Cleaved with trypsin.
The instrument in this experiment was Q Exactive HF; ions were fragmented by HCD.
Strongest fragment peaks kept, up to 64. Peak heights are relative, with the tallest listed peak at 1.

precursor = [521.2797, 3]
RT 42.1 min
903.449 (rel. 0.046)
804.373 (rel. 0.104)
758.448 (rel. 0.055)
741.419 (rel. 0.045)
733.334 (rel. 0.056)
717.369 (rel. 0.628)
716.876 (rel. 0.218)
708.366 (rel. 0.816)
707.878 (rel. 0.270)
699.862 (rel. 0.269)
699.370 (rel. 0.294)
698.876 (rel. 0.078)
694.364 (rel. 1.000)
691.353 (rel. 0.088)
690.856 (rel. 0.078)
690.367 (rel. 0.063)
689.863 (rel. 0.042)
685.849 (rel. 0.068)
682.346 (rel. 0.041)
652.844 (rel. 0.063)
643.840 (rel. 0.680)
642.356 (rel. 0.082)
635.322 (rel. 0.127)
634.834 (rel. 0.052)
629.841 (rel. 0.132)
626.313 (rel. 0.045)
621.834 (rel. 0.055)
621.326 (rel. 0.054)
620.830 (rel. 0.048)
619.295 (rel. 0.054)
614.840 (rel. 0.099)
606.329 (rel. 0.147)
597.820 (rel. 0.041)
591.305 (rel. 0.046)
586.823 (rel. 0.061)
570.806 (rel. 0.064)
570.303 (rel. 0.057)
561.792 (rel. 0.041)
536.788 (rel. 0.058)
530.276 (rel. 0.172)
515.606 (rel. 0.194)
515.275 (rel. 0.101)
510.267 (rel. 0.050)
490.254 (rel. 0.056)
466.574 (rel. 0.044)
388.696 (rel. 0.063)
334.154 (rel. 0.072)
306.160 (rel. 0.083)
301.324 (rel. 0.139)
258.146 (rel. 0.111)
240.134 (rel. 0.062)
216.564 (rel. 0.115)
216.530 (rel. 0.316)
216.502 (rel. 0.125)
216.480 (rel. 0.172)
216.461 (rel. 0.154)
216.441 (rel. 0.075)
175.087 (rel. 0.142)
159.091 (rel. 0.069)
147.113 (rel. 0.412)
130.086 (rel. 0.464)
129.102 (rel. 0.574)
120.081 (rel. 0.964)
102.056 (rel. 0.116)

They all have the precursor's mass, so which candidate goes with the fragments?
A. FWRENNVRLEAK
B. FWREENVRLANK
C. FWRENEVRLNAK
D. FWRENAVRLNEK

D; FWRENAVRLNEK.

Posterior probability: 99%
Assignments: 120.081 = immonium F | 708.366 = b(11) 2+ | 643.840 = b(10) 2+ | 129.102 = y(1)-H2O | 130.086 = y(1)-NH3 | 147.113 = y(1) | 707.878 = y(11) 2+ | 515.606 = precursor-NH3 3+ | 530.276 = b(8) 2+ | 606.329 = y(10)-NH3 2+ | 635.322 = b(10)-NH3 2+ | 102.056 = immonium E | 258.146 = y(2)-H2O | 804.373 = b(6) | 515.275 = precursor-H2O 3+ | 614.840 = y(10) 2+ | 306.160 = a(2) | 642.356 = y(5)-NH3 | 698.876 = y(11)-H2O 2+ | 334.154 = b(2) | 159.091 = immonium W | 586.823 = b(9) 2+ | 536.788 = y(9) 2+ | 733.334 = b(5) | 490.254 = b(3) | 758.448 = y(6) | 619.295 = b(4) | 634.834 = b(10)-H2O 2+ | 591.305 = a(4) | 903.449 = b(7) | 741.419 = y(6)-NH3